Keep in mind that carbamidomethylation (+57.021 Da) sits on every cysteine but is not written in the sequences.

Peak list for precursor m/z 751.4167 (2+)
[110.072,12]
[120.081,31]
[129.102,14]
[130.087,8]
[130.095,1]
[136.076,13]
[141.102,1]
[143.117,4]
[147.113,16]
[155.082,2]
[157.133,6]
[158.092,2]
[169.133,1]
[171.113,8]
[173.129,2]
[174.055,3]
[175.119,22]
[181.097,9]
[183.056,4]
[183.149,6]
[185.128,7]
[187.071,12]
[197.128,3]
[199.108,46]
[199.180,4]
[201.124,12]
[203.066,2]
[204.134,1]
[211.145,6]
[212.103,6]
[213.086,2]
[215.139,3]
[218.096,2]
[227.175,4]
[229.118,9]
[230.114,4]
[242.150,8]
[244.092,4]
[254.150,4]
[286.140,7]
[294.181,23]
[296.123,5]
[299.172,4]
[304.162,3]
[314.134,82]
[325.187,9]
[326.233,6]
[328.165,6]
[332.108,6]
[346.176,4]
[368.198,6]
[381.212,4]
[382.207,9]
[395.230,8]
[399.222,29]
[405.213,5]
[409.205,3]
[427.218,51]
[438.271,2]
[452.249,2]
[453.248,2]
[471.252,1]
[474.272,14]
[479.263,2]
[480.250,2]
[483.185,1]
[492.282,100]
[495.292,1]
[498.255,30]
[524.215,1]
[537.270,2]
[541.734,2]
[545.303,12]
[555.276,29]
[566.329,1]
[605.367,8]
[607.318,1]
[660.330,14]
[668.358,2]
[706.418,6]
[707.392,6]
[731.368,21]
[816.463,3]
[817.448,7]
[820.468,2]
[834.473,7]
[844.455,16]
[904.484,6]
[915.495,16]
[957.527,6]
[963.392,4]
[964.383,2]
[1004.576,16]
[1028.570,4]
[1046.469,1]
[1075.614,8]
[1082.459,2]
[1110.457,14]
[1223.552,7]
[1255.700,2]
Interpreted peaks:
imm F: 120.081
y1-H2O: 129.102
y1-NH3: 130.087
y1: 147.113
internal LA-CO: 157.133
a2: 171.113
b2-H2O: 181.097
internal LP-CO: 183.149
internal LA: 185.128
internal AD: 187.071
internal TL-H2O: 197.128
b2: 199.108
internal DL-CO: 201.124
internal LP: 211.145
internal QT-H2O: 212.103
internal TL: 215.139
internal DL: 229.118
internal QT: 230.114
internal IQ: 242.150
a3: 286.140
y2: 294.181
b3-H2O: 296.123
internal GIQ: 299.172
b3: 314.134
internal PTF-H2O: 328.165
internal PTF: 346.176
y3: 395.230
a4: 399.222
b4-H2O: 409.205
b4: 427.218
y4-H2O: 474.272
b5-H2O: 480.250
y4: 492.282
b5: 498.255
b6-H2O: 537.270
b6: 555.276
y5: 605.367
b7: 668.358
y6: 706.418
y7-H2O: 816.463
y7-NH3: 817.448
y7: 834.473
y9: 1004.576
y10: 1075.614
Suggested sequence: [Formyl]-VADLAGIQTLPTFK, 0.90
Elemental formula: C69H112N16O21 | Calculated mass: 1500.8188 Da | Precursor mass error: +0.0 ppm | Source protein: Protein disulfide-isomerase A5 isoform X1 (LOC118263327, A0A9R0EGA2) | Organism: Spodoptera frugiperda | Measured neutral mass: 1500.819 Da | Order not shown by the fragments: V1-A2

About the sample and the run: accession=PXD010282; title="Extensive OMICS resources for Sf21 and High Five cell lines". Species in the dataset: Spodoptera frugiperda and Trichoplusia ni. The sample: strain: Sf21; material: cells; extract: tryptic peptides, high pH reversed-phase prefractionated; method: MaxQuant Andromeda peak list, HCD FTMS. The protein sample was treated with trypsin for digestion. Peaks come from MaxQuant's processed lists, in which most multiply charged fragments are given as 1+.